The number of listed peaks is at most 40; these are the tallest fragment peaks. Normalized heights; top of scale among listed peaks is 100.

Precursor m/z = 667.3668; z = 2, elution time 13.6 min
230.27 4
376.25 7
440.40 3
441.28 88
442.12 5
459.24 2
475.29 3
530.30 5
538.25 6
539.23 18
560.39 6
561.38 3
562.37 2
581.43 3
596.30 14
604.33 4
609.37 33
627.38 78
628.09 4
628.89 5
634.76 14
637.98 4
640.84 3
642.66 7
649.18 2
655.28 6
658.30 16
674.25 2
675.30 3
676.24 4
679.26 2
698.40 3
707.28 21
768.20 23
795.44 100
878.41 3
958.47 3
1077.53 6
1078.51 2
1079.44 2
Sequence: [+229.1629]-GAT[+79.9663]PAPPGK[+229.1629]
P(correct): 99%
Next best: nothing close
Calculated mass: 1332.7208 Da; Share of listed intensity explained: 74%
Peak annotations: y1 (376.25), b3-98 (441.28), b3-98 13C (442.12), y8-98^2+ (475.29), y3 (530.30), b4-98 (538.25), b3 (539.23), b5-98 (609.37), y4 (627.38), precursor-18^2+ (658.30), a5 (679.26), y5 (698.40), b5 (707.28), y6 (795.44), y7-98 (878.41)

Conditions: The sample was sourced from Homo sapiens. Conditions of this sample: strain: HEK293T; material: cells; extract: phosphopeptide enrichment (Fe-NTA); fraction: 5. Digestion was done with trypsin. MS2 spectra: CID, acquired on Orbitrap Fusion Lumos. Low-resolution MS/MS; allow 0.5 m/z on fragment masses.